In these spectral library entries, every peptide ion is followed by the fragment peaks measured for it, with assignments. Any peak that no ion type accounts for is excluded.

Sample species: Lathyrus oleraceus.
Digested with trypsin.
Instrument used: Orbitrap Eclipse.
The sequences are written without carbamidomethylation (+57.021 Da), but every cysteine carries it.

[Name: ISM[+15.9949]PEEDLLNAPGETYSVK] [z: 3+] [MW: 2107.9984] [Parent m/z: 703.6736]
peak,MZ,rel. int.,annotation
1,130.086,1.7,y1-NH3
2,147.112,2.4,y1
3,227.103,3.7,internal PE
4,228.134,7.8,internal LN
5,246.181,1.9,y2
6,284.124,5.5,internal PGE
7,330.148,5.9,b3-H2O
8,333.214,4.1,y3
9,348.158,3.2,b3
10,356.146,5.7,internal PEE
11,385.173,4.5,internal PGET
12,440.724,42.5,y8++
13,471.172,17.3,internal PEED
14,476.241,2.9,y9++
15,496.277,6.0,y4
16,548.237,2.9,internal PGETY
17,574.256,2.0,b5
18,584.256,6.7,internal PEEDL
19,597.326,7.8,y5
20,635.266,4.2,internal PGETYS
21,697.339,5.7,internal PEEDLL
22,726.369,4.8,y6
23,766.359,2.0,y7-NH3
24,783.389,21.8,y7
25,800.314,9.8,b7-H2O
26,818.323,26.1,b7
27,862.430,3.5,y8-H2O
28,867.408,3.2,b8-CH4SO
29,880.442,100.0,y8
30,913.397,12.4,b8-H2O
31,931.408,29.8,b8
32,951.479,13.5,y9
33,1026.489,3.1,b9-H2O
34,1044.489,7.1,b9
35,1048.492,5.6,y10-NH3
36,1065.522,20.8,y10
37,1161.581,2.7,y11-NH3
38,1178.610,2.2,y11
39,1229.561,2.8,b11
END
Reliability: 0.99

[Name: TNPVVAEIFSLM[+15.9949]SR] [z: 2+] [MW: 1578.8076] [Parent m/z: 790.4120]
peak,MZ,rel. int.,annotation
1,169.134,49.0,internal PV-CO
2,175.119,3.2,y1
3,197.129,33.3,internal PV
4,199.071,3.1,b2-NH3
5,216.098,34.7,b2
6,262.151,4.6,y2
7,285.157,2.9,a3
8,296.124,2.7,b3-NH3
9,296.197,28.9,internal PVV
10,300.157,2.8,internal VAE
11,311.172,3.9,internal NPV
12,313.151,14.7,b3
13,367.235,10.3,internal PVVA
14,384.225,16.2,a4
15,394.210,3.2,b4-H2O
16,395.193,13.0,b4-NH3
17,409.189,6.3,y3
18,410.241,2.3,internal NPVV
19,412.220,26.9,b4
20,458.274,2.5,y4-CH4SO
21,493.279,4.0,b5-H2O
22,494.262,8.0,b5-NH3
23,496.277,15.5,internal PVVAE
24,511.288,9.6,b5
25,522.271,7.7,y4
26,545.304,7.3,y5-CH4SO
27,564.317,2.5,b6-H2O
28,565.299,3.9,b6-NH3
29,582.323,3.9,b6
30,609.304,20.2,y5
31,650.870,3.1,y12-CH4SO++
32,682.866,21.3,y12++
33,692.373,21.4,y6-CH4SO
34,693.362,2.9,b7-H2O
35,694.341,2.3,b7-NH3
36,711.369,5.4,b7
37,756.372,50.1,y6
38,805.457,17.8,y7-CH4SO
39,824.454,2.5,b8
40,869.453,39.9,y7
41,934.498,26.0,y8-CH4SO
42,998.496,42.9,y8
43,1005.535,60.0,y9-CH4SO
44,1051.522,3.6,y9-H2O
45,1069.533,100.0,y9
46,1104.602,49.5,y10-CH4SO
47,1150.589,2.9,y10-H2O
48,1168.601,83.1,y10
49,1203.669,5.8,y11-CH4SO
50,1267.667,9.9,y11
51,1300.722,17.5,y12-CH4SO
52,1364.719,20.0,y12
END
Reliability: 0.99

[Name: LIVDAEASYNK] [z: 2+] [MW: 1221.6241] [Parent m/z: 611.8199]
peak,MZ,rel. int.,annotation
1,86.096,20.7,imm L/I
2,129.102,15.7,y1-H2O
3,130.086,5.0,y1-NH3
4,136.076,8.8,imm Y
5,147.113,7.0,y1
6,187.108,4.1,internal VD-CO
7,199.181,100.0,a2
8,215.103,6.1,internal VD
9,227.176,34.1,b2
10,244.129,3.5,y2-NH3
11,261.156,12.1,y2
12,286.141,4.1,internal VDA
13,387.154,3.8,internal DAEA
14,424.221,10.7,y3
15,511.252,17.9,y4
16,582.288,16.8,y5
17,711.333,12.6,y6
18,782.370,26.9,y7
19,897.395,51.1,y8
20,996.464,90.0,y9
21,1109.544,5.2,y10
END
Reliability: 0.99

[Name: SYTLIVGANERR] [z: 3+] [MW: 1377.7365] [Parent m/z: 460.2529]
peak,MZ,rel. int.,annotation
1,136.076,22.2,imm Y
2,166.114,2.3,y2++
3,175.119,15.3,y1
4,187.144,20.0,internal TL-CO
5,197.129,2.5,internal TL-H2O
6,199.181,5.3,internal LI-CO
7,215.139,11.9,internal TL
8,223.108,88.0,a2
9,227.176,2.7,internal LI
10,251.103,8.0,b2
11,328.223,4.4,internal TLI
12,331.220,8.0,y2
13,334.140,7.0,b3-H2O
14,351.687,10.1,y6++
15,352.151,4.4,b3
16,401.220,32.1,y7++
17,454.249,2.6,parent-H2O+++
18,457.762,46.8,y8++
19,514.304,38.1,y9++
20,555.823,3.8,y10-H2O++
21,557.280,2.7,y4-NH3
22,564.829,100.0,y10++
23,637.352,5.6,y11-H2O++
24,646.359,4.6,y11++
25,685.337,17.1,y6-NH3
26,702.363,10.1,y6
27,784.405,13.8,y7-NH3
28,801.432,8.8,y7
29,897.488,5.4,y8-NH3
30,914.514,3.4,y8
END
Reliability: 0.99

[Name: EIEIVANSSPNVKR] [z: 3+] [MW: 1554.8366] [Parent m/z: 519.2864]
peak,MZ,rel. int.,annotation
1,102.055,10.5,a1
2,143.118,9.9,internal VA-CO
3,171.113,8.0,internal VA
4,175.119,16.0,y1
5,185.165,15.1,internal IV-CO
6,186.087,8.8,internal AN
7,202.083,4.8,internal NS
8,213.160,7.7,internal IV
9,215.139,100.0,a2
10,225.124,19.7,b2-H2O
11,243.134,27.5,b2
12,285.157,5.3,internal VAN
13,303.214,7.3,y2
14,307.193,16.7,y5++
15,324.193,8.4,internal EIV-H2O
16,342.202,5.9,internal EIV
17,350.709,9.6,y6++
18,354.167,27.4,b3-H2O
19,372.178,12.1,b3
20,394.226,12.2,y7++
21,442.242,4.9,y8-H2O++
22,442.735,6.3,y8-NH3++
23,451.247,32.8,y8++
24,467.250,12.3,b4-H2O
25,477.761,6.6,y9-H2O++
26,478.252,9.9,y9-NH3++
27,486.766,72.4,y9++
28,516.327,5.5,y4
29,527.294,4.9,y10-H2O++
30,527.787,6.4,y10-NH3++
31,536.300,63.4,y10++
32,592.842,17.6,y11++
33,596.353,4.1,y5-NH3
34,613.379,93.3,y5
35,648.361,10.5,y12-H2O++
36,657.362,16.1,y12++
37,700.411,44.9,y6
38,787.443,64.1,y7
39,884.456,10.9,y8-NH3
40,901.486,57.5,y8
41,955.494,15.8,y9-NH3
42,972.522,62.3,y9
43,1071.590,15.2,y10
END
Reliability: 0.99

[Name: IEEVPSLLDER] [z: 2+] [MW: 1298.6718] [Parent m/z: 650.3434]
peak,MZ,rel. int.,annotation
1,175.120,5.0,y1
2,183.113,4.4,internal SL-H2O
3,201.124,2.9,internal SL
4,215.139,18.4,a2
5,243.134,29.1,b2
6,259.093,4.8,internal EE
7,304.163,14.3,y2
8,358.163,3.0,internal EEV
9,372.177,34.4,b3
10,415.225,7.6,y7++
11,443.251,5.0,a4
12,471.247,3.5,b4
13,732.388,4.9,y6
14,829.441,100.0,y7
15,928.510,8.0,y8
16,1057.551,20.3,y9
17,1186.593,3.6,y10
END
Reliability: 0.99